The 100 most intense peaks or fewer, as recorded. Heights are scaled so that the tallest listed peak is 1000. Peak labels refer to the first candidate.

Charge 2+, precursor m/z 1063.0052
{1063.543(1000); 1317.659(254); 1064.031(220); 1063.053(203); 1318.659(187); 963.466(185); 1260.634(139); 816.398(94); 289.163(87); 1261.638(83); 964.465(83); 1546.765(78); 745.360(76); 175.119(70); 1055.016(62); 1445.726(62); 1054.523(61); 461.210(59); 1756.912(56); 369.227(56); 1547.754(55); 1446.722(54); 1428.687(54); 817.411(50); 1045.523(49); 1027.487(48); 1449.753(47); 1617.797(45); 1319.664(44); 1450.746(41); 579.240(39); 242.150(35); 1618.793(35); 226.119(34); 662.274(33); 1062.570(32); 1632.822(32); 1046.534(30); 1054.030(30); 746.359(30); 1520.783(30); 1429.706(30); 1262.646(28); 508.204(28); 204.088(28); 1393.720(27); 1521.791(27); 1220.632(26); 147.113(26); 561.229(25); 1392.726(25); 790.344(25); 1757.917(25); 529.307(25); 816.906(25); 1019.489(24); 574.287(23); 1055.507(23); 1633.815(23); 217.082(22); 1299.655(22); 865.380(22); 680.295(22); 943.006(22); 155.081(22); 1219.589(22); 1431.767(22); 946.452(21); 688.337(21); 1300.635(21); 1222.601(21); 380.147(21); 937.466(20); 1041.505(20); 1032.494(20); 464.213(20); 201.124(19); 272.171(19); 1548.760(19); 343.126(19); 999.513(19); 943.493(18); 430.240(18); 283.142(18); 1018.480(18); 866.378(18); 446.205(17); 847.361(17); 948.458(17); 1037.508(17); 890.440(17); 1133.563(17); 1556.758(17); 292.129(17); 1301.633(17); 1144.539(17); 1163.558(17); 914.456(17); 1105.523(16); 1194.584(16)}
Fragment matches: y13 1317.659; y13 13C 1318.659; y9 963.466; y12 1260.634; y8 816.398; y2 289.163; y12 13C 1261.638; y9 13C 964.465; y15 1546.765; y7 745.360; y1 175.119; y14 1445.726; y4 461.210; y14 13C 1446.722; y14-NH3 1428.687; y16 1617.797; y13 13C2 1319.664; b6 579.240; y16 13C 1618.793; b7-H2O 662.274; y7 13C 746.359; y12 13C2 1262.646; b5 508.204; b6-H2O 561.229; b8-H2O 790.344; y5 574.287; b2 217.082; y13-H2O 1299.655; b9 865.380; b7 680.295; internal GP 155.081; y6 688.337; y13-NH3 1300.635; internal TV 201.124; b4-H2O 343.126; internal QGP 283.142; b9 13C 866.378; b9-H2O 847.361; internal SGF 292.129; y13-NH3 13C 1301.633; b12-H2O 1144.539
Possible identities:
1. DTSGFATQGPTVFAGNIGDNR	0.99
Molecular formula: C90H137N27O33; Error: +4.1 ppm; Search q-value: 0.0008; From protein: Cleavage and polyadenylation specificity factor subunit 1 (CPSF1, Q10570); Position in protein: 596-616; Measured neutral mass: 2123.996 Da; Peptide ends: one end was not made by the enzyme; Order not fixed by the main ion series: D1-T2, S3-F5, P10-V12, G18-D19

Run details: Sample from Homo sapiens. Recorded for this sample: material: cells; extract: anti-Flag immunoprecipitation. Cleavage enzyme: trypsin. Measured on Q Exactive HF (HCD).